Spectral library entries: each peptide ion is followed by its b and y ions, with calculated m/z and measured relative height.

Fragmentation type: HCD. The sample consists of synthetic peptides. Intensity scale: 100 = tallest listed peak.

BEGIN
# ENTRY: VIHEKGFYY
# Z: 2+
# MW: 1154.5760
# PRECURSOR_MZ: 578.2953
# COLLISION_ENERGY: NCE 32
# m/z (Th) | height | ion
182.081 | 44 | y1
213.160 | 11 | b2
240.134 | 6 | b4++
345.145 | 29 | y2
350.219 | 33 | b3
406.227 | 3 | b7++
472.219 | 100 | y7++
479.261 | 13 | b4
487.758 | 6 | b8++
528.761 | 16 | y8++
607.356 | 3 | b5
664.378 | 12 | b6
677.329 | 28 | y5
806.372 | 24 | y6
811.446 | 24 | b7
943.431 | 64 | y7
974.509 | 11 | b8
1056.515 | 3 | y8
END

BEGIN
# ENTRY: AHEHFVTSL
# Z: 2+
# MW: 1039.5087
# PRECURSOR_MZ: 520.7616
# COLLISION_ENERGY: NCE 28
# m/z (Th) | height | ion
110.071 | 2 | immonium H
132.102 | 33 | y1
209.103 | 22 | b2
219.134 | 100 | y2
311.640 | 31 | b5++
320.182 | 34 | y3
338.146 | 8 | b3
361.174 | 45 | b6++
411.698 | 53 | b7++
419.250 | 2 | y4
455.214 | 36 | b8++
475.205 | 34 | b4
485.243 | 9 | y8++
566.318 | 2 | y5
622.273 | 68 | b5
721.342 | 87 | b6
822.389 | 26 | b7
832.420 | 6 | y7
909.421 | 12 | b8
END

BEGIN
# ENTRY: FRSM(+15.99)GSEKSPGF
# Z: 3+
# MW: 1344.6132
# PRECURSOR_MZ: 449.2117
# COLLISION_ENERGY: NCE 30
# m/z (Th) | height | ion
166.086 | 100 | y1
223.108 | 20 | y2
269.626 | 2 | b4++
298.136 | 3 | b5++
304.177 | 12 | b2
320.160 | 45 | y3
341.652 | 6 | b6++
391.209 | 19 | b3
407.193 | 18 | y4
470.221 | 5 | b8++
513.737 | 35 | b9++
535.287 | 24 | y5
538.244 | 17 | b4
562.264 | 5 | b10++
590.774 | 33 | b11++
595.266 | 17 | b5
599.780 | 5 | y11++
664.330 | 21 | y6
682.298 | 9 | b6
811.340 | 23 | b7
939.435 | 5 | b8
END

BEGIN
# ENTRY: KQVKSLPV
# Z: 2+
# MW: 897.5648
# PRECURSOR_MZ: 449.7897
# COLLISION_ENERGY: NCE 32
# m/z (Th) | height | ion
118.086 | 1 | y1
215.139 | 100 | y2
257.161 | 3 | b2
328.223 | 3 | y3
356.229 | 7 | b3
391.250 | 4 | b7++
484.324 | 4 | b4
543.350 | 4 | y5
571.356 | 2 | b5
642.419 | 5 | y6
684.440 | 14 | b6
770.477 | 3 | y7
END

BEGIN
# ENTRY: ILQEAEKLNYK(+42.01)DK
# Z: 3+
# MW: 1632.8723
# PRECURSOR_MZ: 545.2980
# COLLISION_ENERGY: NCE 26
# m/z (Th) | height | ion
147.113 | 5 | y1
227.175 | 18 | b2
262.140 | 2 | y2
355.234 | 4 | b3
432.245 | 4 | y3
475.769 | 4 | y7++
540.290 | 4 | y8++
575.809 | 18 | y9++
595.309 | 5 | y4
640.330 | 39 | y10++
704.359 | 100 | y11++
709.352 | 6 | y5
760.901 | 60 | y12++
822.436 | 4 | y6
950.531 | 3 | y7
1150.610 | 2 | y9
END

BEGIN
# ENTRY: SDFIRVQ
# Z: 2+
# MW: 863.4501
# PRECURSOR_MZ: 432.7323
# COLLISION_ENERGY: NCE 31
# m/z (Th) | height | ion
147.076 | 9 | y1
203.066 | 27 | b2
246.145 | 8 | y2
331.703 | 4 | y5++
350.135 | 6 | b3
402.246 | 56 | y3
515.330 | 75 | y4
619.320 | 8 | b5
662.398 | 100 | y5
777.425 | 18 | y6
END

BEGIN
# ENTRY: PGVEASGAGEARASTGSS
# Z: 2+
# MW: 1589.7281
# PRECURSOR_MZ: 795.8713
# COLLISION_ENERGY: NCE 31
# m/z (Th) | height | ion
155.081 | 24 | b2
254.150 | 34 | b3
351.151 | 5 | y4
383.193 | 35 | b4
454.230 | 24 | b5
541.262 | 6 | b6
598.283 | 10 | b7
620.799 | 7 | b14++
665.321 | 9 | y7
669.320 | 5 | b8
699.834 | 4 | b16++
736.358 | 31 | y8
865.401 | 7 | y9
922.422 | 45 | y10
993.460 | 23 | y11
1050.481 | 55 | y12
1137.513 | 100 | y13
1208.550 | 9 | y14
1337.593 | 6 | y15
1341.639 | 6 | b15
END

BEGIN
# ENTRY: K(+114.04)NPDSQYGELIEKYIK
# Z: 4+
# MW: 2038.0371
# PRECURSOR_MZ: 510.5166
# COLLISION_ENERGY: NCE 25
# m/z (Th) | height | ion
147.113 | 7 | y1
260.197 | 3 | y2
285.138 | 9 | b4++
328.654 | 7 | b5++
357.188 | 24 | b2
392.683 | 2 | b6++
419.236 | 9 | y10+++
423.260 | 3 | y3
453.787 | 6 | y7++
454.241 | 2 | b3
461.922 | 1 | y11+++
490.933 | 3 | y12+++
518.308 | 5 | y8++
546.819 | 59 | y9++
551.355 | 4 | y4
561.626 | 48 | y14+++
569.268 | 11 | b4
628.350 | 100 | y10++
656.300 | 8 | b5
680.398 | 8 | y5
692.380 | 7 | y11++
735.896 | 32 | y12++
784.358 | 9 | b6
841.935 | 4 | y14++
906.566 | 4 | y7
1092.630 | 2 | y9
1255.693 | 2 | y10
END

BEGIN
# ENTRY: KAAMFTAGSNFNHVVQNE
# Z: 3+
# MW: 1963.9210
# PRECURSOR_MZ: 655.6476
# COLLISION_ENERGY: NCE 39
# m/z (Th) | height | ion
148.060 | 100 | y1
200.139 | 14 | b2
262.103 | 40 | y2
271.176 | 28 | b3
325.670 | 5 | b6++
390.162 | 2 | y3
402.217 | 47 | b4
490.237 | 5 | b10++
549.285 | 40 | b5
563.771 | 9 | b11++
650.333 | 30 | b6
658.305 | 12 | y12++
689.322 | 44 | b13++
721.370 | 19 | b7
725.358 | 12 | y6
738.856 | 9 | b14++
778.392 | 12 | b8
782.363 | 7 | y14++
839.401 | 5 | y7
865.424 | 9 | b9
909.441 | 5 | b17++
979.467 | 23 | b10
1126.535 | 12 | b11
1240.578 | 40 | b12
END

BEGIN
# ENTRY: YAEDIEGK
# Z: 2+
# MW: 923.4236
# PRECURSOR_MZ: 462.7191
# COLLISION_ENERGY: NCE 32
# m/z (Th) | height | ion
147.113 | 9 | y1
204.134 | 67 | y2
235.108 | 50 | b2
333.177 | 42 | y3
364.150 | 2 | b3
446.261 | 34 | y4
479.177 | 5 | b4
561.288 | 36 | y5
690.330 | 99 | y6
761.368 | 100 | y7
END

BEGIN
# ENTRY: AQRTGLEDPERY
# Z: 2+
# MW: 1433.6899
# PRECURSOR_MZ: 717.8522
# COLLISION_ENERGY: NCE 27
# m/z (Th) | height | ion
338.182 | 4 | y2
356.204 | 2 | b3
564.278 | 96 | y4
618.304 | 1 | y10++
627.315 | 7 | b11++
679.305 | 4 | y5
756.400 | 5 | b7
871.427 | 100 | b8
978.453 | 2 | y8
1079.500 | 4 | y9
1097.522 | 3 | b10
END

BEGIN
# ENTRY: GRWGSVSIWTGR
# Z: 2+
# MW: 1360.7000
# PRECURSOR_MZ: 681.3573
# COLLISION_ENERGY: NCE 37
# m/z (Th) | height | ion
175.119 | 100 | y1
214.130 | 34 | b2
232.140 | 8 | y2
333.188 | 18 | y3
519.267 | 26 | y4
632.352 | 18 | y5
719.383 | 37 | y6
730.363 | 25 | b7
818.452 | 17 | y7
843.447 | 37 | b8
905.484 | 24 | y8
962.505 | 58 | y9
1029.526 | 14 | b9
1130.574 | 4 | b10
1148.585 | 47 | y10
1187.596 | 6 | b11
END

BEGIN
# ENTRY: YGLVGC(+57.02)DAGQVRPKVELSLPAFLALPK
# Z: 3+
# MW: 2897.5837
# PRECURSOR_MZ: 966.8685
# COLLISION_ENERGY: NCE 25
# m/z (Th) | height | ion
244.166 | 100 | y2
334.176 | 67 | b3
433.245 | 17 | b4
856.529 | 50 | y8
1022.038 | 33 | b19++
1067.641 | 17 | y20++
1205.170 | 17 | y22++
1233.681 | 83 | y23++
1328.220 | 33 | b25++
END

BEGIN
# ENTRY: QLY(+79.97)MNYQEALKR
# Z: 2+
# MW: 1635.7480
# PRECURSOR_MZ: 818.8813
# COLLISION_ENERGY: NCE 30
# m/z (Th) | height | ion
175.119 | 72 | y1
242.150 | 29 | b2
303.214 | 40 | y2
416.298 | 39 | y3
454.253 | 4 | y7++
485.180 | 29 | b3
487.335 | 69 | y4
511.275 | 14 | y8++
576.795 | 25 | y9++
616.220 | 6 | b4
616.378 | 70 | y5
698.310 | 58 | y10++
730.263 | 6 | b5
744.436 | 100 | y6
754.852 | 31 | y11++
893.326 | 7 | b6
907.500 | 94 | y7
1021.543 | 92 | y8
1150.427 | 2 | b8
1152.583 | 70 | y9
1221.465 | 3 | b9
1395.613 | 61 | y10
1508.697 | 3 | y11
END